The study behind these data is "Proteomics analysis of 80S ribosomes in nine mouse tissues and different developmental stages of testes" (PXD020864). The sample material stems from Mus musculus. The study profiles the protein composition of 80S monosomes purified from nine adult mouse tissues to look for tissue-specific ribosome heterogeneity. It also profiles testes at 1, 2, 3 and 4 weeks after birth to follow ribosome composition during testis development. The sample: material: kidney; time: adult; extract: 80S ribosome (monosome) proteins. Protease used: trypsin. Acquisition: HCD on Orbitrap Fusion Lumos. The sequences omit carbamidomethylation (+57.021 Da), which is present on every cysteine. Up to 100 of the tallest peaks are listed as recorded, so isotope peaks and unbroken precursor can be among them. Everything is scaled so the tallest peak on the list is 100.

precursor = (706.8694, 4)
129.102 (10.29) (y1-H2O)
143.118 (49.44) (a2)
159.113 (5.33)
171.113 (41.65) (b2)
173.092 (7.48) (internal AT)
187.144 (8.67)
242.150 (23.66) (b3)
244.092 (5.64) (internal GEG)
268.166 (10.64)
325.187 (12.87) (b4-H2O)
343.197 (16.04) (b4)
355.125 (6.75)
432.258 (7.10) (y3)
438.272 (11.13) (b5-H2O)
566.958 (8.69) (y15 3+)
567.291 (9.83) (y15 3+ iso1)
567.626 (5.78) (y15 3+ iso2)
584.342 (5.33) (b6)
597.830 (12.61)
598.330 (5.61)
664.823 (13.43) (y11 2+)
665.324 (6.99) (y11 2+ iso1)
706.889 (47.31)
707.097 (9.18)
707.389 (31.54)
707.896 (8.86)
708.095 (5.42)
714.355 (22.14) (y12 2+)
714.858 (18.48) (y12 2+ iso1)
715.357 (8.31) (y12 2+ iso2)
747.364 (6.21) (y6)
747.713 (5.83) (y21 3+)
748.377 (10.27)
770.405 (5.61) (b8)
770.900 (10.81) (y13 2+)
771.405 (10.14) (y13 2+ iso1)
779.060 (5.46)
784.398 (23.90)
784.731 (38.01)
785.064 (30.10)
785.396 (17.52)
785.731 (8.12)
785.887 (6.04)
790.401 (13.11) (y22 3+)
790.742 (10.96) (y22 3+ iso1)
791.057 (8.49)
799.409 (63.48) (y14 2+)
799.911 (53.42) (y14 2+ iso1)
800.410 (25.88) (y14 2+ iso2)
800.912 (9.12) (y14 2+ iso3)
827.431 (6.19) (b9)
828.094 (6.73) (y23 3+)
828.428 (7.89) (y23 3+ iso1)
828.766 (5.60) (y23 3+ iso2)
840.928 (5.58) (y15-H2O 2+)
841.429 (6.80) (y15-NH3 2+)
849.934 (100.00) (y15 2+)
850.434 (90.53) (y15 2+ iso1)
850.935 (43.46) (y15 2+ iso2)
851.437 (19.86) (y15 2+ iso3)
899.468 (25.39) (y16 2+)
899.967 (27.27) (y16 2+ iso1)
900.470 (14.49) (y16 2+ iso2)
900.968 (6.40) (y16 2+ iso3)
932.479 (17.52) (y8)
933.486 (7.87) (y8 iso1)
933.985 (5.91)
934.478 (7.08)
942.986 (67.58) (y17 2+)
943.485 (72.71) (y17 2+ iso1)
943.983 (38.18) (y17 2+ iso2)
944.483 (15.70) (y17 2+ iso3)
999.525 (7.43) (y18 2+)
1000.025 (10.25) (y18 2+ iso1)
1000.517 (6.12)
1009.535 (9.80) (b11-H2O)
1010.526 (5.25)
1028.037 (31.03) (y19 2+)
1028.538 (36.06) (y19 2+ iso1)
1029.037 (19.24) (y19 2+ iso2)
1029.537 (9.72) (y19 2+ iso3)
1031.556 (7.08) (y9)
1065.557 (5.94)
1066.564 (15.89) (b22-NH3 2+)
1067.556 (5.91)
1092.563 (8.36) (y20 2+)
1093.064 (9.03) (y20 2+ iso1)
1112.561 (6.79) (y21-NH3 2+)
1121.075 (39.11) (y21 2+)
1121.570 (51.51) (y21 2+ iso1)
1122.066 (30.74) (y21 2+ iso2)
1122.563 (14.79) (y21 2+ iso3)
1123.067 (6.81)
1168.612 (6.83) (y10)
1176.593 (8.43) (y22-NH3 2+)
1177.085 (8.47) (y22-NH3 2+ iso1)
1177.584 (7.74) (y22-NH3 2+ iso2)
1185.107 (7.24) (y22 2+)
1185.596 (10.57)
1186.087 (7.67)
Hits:
1. AVATLQGEGLSVTGIVCHVGKAEDREK - 99%
PTMs: only the fixed ones
Calculated mass: 2823.4549 Da
Mass error: -2.3 ppm
Organism: Mus musculus
Measured neutral mass: 2823.448 Da
Stretches of unproven order: A1-V2, G20-K21, A22-D24, R25-K27